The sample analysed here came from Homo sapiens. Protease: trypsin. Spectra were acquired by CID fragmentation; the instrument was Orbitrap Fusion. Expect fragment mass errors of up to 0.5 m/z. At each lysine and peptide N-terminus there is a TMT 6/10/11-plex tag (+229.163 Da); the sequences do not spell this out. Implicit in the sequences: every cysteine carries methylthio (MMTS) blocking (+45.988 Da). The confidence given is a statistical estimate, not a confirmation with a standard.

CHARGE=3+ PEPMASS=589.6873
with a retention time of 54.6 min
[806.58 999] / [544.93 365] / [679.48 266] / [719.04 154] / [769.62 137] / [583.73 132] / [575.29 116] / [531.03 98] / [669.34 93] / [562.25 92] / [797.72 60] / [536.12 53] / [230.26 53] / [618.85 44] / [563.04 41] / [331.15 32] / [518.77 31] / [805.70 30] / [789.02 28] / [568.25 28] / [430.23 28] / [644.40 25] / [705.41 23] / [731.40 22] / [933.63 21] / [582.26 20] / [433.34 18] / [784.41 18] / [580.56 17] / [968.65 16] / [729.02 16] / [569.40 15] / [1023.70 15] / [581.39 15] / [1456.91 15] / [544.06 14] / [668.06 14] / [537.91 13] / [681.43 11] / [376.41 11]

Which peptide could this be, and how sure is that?
1. TVTISKPCGK, 99%

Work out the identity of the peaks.
b(1) (331.15); b(2) (430.23); y(5)^2 (518.77); b(6)^2 (544.93); y(6)^2 (562.25); y(3) (582.26); precursor-H2O^3 (583.73); y(7)^2 (618.85); b(4) (644.40); y(8)^2 (669.34); y(4) (679.48); y(9)^2 (719.04); b(5) (731.40)

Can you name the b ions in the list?
b1, b2, b4, b5 and b6.

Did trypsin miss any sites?
No, none.